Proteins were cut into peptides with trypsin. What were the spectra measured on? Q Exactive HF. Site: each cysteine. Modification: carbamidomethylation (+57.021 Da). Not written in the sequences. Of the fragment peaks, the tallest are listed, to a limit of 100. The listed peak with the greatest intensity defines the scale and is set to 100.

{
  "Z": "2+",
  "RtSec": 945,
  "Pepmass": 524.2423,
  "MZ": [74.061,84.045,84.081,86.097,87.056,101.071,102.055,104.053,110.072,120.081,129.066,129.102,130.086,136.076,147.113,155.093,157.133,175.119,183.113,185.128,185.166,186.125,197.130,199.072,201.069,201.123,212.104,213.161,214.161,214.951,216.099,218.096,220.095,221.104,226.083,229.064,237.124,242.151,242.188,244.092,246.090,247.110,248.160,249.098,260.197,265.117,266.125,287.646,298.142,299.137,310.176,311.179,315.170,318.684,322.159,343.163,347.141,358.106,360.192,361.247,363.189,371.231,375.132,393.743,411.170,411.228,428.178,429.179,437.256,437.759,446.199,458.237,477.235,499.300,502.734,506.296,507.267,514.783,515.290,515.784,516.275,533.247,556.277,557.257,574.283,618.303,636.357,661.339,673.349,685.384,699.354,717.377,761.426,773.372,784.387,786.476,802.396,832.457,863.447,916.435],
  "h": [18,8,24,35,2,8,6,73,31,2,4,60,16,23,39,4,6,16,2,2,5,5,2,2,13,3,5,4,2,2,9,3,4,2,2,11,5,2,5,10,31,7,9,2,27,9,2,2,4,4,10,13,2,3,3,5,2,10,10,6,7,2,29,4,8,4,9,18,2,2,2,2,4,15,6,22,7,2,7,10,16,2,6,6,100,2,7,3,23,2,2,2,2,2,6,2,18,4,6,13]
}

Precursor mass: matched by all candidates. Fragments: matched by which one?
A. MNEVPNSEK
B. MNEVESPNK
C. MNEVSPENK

A: MNEVPNSEK. Matched b and y fragment ions: 10 for A, 8 for B and 8 for C.

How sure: 0.99
Fragment ions: imm E-18 (84.05); imm K-17 (84.08); imm N (87.06); imm E (102.06); imm M (104.05); y1-18 (129.10); y1-17 (130.09); y1 (147.11); a2 (218.10); b2-17 (229.06); b2 (246.09); y5^2 (287.65); int. PNS (299.14); int. NEV (343.16); a3 (347.14); b3-17 (358.11); y3 (363.19); b3 (375.13); int. PNSE (428.18); y4 (477.24); y5-18 (556.28); y5-17 (557.26); y5 (574.28); y6 (673.35); y7-18 (784.39); y7 (802.40); y8 (916.44)